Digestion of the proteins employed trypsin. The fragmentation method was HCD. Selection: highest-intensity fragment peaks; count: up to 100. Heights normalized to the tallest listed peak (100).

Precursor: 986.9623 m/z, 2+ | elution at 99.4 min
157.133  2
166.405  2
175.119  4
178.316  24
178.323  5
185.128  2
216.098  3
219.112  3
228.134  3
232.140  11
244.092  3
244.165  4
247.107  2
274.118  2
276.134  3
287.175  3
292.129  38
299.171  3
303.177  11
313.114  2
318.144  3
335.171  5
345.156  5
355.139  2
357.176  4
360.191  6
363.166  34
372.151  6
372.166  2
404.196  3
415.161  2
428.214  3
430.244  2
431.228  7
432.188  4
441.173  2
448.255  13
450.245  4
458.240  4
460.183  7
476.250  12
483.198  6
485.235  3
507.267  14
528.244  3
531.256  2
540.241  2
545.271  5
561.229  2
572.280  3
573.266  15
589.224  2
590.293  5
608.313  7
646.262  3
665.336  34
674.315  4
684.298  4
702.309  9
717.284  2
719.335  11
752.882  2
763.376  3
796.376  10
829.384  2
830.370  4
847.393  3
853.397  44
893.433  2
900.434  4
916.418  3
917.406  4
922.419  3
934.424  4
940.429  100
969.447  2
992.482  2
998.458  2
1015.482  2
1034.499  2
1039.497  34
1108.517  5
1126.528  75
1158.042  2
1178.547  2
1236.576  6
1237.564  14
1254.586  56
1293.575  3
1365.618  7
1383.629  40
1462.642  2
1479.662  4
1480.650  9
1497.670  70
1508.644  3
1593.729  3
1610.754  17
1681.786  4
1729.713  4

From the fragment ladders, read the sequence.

The 2+ precursor ion, m/z 986.9623, has neutral mass 1971.910 Da.

Reading from the C-terminal end, the y series starts at water plus a proton (19.018):
y1 175.119: +156.101 = R
y2 232.140: +57.021 = G
y3 303.177: +71.037 = A
y4 450.245: +147.068 = F
y5 507.267: +57.022 = G
y6 608.313: +101.046 = T
y7 665.336: +57.023 = G
y8 796.376: +131.040 = M
y9 853.397: +57.021 = G
y10 940.429: +87.032 = S
y11 1039.497: +99.068 = V
y12 1126.528: +87.031 = S
y13 1254.586: +128.058 = Q
y14 1383.629: +129.043 = E
y15 1497.670: +114.041 = N
y16 1610.754: +113.084 = L/I
y17 1681.786: +71.032 = A
From the last y ion to the whole peptide (MH+): 291.13 = a gap consistent with Q + Y

b-ion ladder, read starting at the N-terminus, from a single proton (1.007):
b? 292.129: +291.122 = a gap consistent with Q + Y
b? 363.166: +71.037 = A
b? 476.250: +113.084 = L/I
b? 590.293: +114.043 = N
b? 719.335: +129.042 = E
b? 847.393: +128.058 = Q
b? 934.424: +87.031 = S
b? 1365.618: +431.194 = an open gap

From these steps alone: [291.122]ALNEQSVSGMGTGFAGR. L stands for leucine or isoleucine, which have the same mass.

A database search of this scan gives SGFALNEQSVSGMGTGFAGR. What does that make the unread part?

291.122: SGF, 291.122 by calculation
The whole peptide comes to 1971.911 Da, against 1971.910 measured.

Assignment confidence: 99%
Explained peaks: 157.133 is int. AL-CO, 175.119 is y1, 185.128 is int. AL, 216.098 is int. QS, 219.112 is int. FA, 228.134 is int. LN, 232.140 is y2, 244.092 is int. NE, 274.118 is b3-H2O, 276.134 is int. GFA, 292.129 is b3, 299.171 is int. ALN, 303.177 is y3, 335.171 is a4, 345.156 is b4-H2O, 357.176 is int. LNE, 363.166 is b4, 372.151 is int. NEQ, 428.214 is int. ALNE, 448.255 is a5, 450.245 is y4, 458.240 is b5-H2O, 476.250 is b5, 485.235 is int. LNEQ, 507.267 is y5, 572.280 is b6-H2O, 573.266 is b6-NH3, 590.293 is b6, 608.313 is y6, 665.336 is y7, 702.309 is b7-NH3, 719.335 is b7, 796.376 is y8, 829.384 is b8-H2O, 830.370 is b8-NH3, 847.393 is b8, 853.397 is y9, 916.418 is b9-H2O, 917.406 is b9-NH3, 922.419 is y10-H2O, 934.424 is b9, 940.429 is y10, 1015.482 is b10-H2O, 1039.497 is y11, 1108.517 is y12-H2O, 1126.528 is y12, 1236.576 is y13-H2O, 1237.564 is y13-NH3, 1254.586 is y13, 1365.618 is b14, 1383.629 is y14, 1479.662 is y15-H2O, 1480.650 is y15-NH3, 1497.670 is y15, 1593.729 is y16-NH3, 1610.754 is y16, 1681.786 is y17